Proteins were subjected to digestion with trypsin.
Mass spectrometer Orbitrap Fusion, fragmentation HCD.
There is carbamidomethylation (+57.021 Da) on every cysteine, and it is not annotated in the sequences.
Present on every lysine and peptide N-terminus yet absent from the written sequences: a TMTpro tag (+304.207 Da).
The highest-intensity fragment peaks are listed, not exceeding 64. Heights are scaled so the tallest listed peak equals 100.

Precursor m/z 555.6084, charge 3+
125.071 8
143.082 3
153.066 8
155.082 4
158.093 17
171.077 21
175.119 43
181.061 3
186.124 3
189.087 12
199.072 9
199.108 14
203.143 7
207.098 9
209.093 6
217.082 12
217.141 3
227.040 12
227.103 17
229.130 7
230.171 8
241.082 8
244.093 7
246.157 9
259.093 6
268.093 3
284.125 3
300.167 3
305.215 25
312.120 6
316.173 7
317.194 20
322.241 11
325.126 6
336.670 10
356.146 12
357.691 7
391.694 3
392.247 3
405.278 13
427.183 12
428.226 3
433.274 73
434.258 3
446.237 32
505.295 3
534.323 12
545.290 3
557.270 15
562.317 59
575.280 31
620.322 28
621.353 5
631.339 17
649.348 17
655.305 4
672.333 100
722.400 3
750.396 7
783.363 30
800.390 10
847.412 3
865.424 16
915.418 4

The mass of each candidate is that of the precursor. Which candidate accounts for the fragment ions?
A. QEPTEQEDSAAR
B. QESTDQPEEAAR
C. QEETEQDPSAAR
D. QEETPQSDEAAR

Option B.

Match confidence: 99%
Peak assignments:
* 672.333 = y6
* 433.274 = b1
* 562.317 = b2
* 175.119 = y1
* 446.237 = y4
* 575.280 = y5
* 783.363 = y7-NH3
* 305.215 = whole tag
* 171.077 = ST-H2O internal
* 317.194 = y3
* 649.348 = b3
* 631.339 = b3-H2O
* 158.093 = y1-NH3
* 227.103 = PE internal
* 865.424 = b5
* 557.270 = y5-H2O
* 199.108 = PE-CO internal
* 405.278 = a1
* 356.146 = PEE internal
* 189.087 = ST internal
* 217.082 = ES internal
* 534.323 = a2
* 427.183 = PEEA internal
* 336.670 = y6 2+
* 800.390 = y7
* 246.157 = y2
* 199.072 = ES-H2O internal
* 241.082 = EE-H2O internal
* 750.396 = b4
* 229.130 = y2-NH3
* 244.093 = DQ internal
* 209.093 = PE-H2O internal
* 259.093 = EE internal
* 621.353 = a3
* 655.305 = y6-NH3
* 915.418 = y8
* 391.694 = y7-H2O 2+
* 300.167 = y3-NH3
* 722.400 = a4
* 428.226 = y4-H2O
* 143.082 = AA internal
* 545.290 = b2-NH3
* 847.412 = b5-H2O